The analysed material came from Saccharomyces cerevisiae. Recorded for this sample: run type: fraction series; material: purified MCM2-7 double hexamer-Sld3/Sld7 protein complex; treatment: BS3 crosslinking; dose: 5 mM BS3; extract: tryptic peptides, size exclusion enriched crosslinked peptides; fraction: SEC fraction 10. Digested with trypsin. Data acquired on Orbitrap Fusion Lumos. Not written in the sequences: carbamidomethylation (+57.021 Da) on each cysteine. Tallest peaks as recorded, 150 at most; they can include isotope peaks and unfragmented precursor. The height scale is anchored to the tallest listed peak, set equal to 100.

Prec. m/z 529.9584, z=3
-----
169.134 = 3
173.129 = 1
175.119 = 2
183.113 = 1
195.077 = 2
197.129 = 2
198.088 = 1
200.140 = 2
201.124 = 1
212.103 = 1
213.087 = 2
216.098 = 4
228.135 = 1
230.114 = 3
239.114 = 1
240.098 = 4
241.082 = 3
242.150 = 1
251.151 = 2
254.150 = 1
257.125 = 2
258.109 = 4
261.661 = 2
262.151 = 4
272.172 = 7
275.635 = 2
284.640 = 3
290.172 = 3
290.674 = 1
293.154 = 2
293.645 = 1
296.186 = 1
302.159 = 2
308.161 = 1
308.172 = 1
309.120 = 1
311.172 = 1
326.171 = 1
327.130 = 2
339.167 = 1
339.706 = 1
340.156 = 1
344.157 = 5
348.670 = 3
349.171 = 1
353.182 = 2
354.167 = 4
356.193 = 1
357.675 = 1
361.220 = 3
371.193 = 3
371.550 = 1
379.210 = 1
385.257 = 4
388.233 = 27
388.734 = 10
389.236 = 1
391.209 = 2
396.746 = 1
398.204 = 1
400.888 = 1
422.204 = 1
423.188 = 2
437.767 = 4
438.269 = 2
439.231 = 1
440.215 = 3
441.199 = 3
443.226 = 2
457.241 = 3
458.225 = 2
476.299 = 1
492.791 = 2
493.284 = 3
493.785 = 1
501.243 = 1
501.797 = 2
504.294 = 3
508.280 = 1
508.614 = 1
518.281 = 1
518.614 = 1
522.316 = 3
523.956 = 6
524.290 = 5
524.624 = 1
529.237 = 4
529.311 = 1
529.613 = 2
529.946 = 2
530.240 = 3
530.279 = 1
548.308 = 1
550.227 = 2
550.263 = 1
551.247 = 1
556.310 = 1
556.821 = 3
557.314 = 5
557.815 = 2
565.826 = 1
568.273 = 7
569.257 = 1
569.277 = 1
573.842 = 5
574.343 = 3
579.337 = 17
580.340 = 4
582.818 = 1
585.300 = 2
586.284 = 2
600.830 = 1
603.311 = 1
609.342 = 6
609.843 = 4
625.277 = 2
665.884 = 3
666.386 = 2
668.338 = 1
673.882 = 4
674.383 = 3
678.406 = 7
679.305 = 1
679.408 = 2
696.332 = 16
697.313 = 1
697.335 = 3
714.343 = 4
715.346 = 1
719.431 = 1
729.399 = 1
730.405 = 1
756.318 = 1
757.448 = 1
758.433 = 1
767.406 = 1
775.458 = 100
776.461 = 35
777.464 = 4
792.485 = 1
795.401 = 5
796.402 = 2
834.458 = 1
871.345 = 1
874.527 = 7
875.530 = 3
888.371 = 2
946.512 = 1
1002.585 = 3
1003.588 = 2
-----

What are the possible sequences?
QELSQQVPVGHIPR
Est. probability: 99%

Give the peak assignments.
y1+	175.119
y2+	272.172
y3+	385.257
y4+	522.316
y4++	261.661
y5+	579.337
y5++	290.172
y6+	678.406
y6++	339.706
y7+	775.458
y7++	388.233
y8+	874.527
y8++	437.767
y9+	1002.585
y9++	501.797
y10++	565.826
y11++	609.342
y12++	665.884
b2+	258.109
b3+	371.193
b4+	458.225
b5+	586.284
b6+	714.343
y7-NH3+	758.433
y9-NH3++	493.284
y10-NH3++	557.314
y11-NH3++	600.830
b2-H2O+	240.098
b2-NH3+	241.082
b3-H2O+	353.182
b3-NH3+	354.167
b4-H2O+	440.215
b4-NH3+	441.199
b5-H2O+	568.273
b5-NH3+	569.257
b6-H2O+	696.332
b6-NH3+	697.313
b7-H2O+	795.401
a2+	230.114
p-H2O+++	523.956
internal-VP-CO	169.134
internal-LS-CO	173.129
internal-LS-H2O	183.113
internal-VP	197.129
internal-SQ-H2O	198.088
internal-QV-CO	200.140
internal-LS	201.124
internal-SQ	216.098
internal-QV	228.135
internal-HI	251.151
internal-PVG	254.150
internal-QQ	257.125
internal-GHI	308.172
internal-SQQ	344.157
internal-QQV	356.193
internal-PVGH	391.209
internal-SQQV	443.226
internal-LSQQ	457.241
internal-PVGHI	504.294
y5++ isotope	290.674
y7++ isotope	388.734
y7++ 2nd isotope	389.236
y8++ isotope	438.269
y9-NH3++ isotope	493.785
p-H2O+++ isotope	524.290
p-H2O+++ 2nd isotope	524.624
y10-NH3++ isotope	557.815
b5-H2O+ isotope	569.277
y5+ isotope	580.340
y11++ isotope	609.843
y12++ isotope	666.386
y6+ isotope	679.408
b6-H2O+ isotope	697.335
b6+ isotope	715.346
y7+ isotope	776.461
y7+ 2nd isotope	777.464
b7-H2O+ isotope	796.402
y8+ isotope	875.530
y9+ isotope	1003.588

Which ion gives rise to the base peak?
m/z 775.458 is identified as y7+, representing the last 7 residues (PVGHIPR), charge 1+.

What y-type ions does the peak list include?
y1, y2, y3, y4, y5, y6, y7, y8, y9, y10, y11 and y12.

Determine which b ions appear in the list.
b2, b3, b4, b5 and b6.

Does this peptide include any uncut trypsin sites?
No site was missed.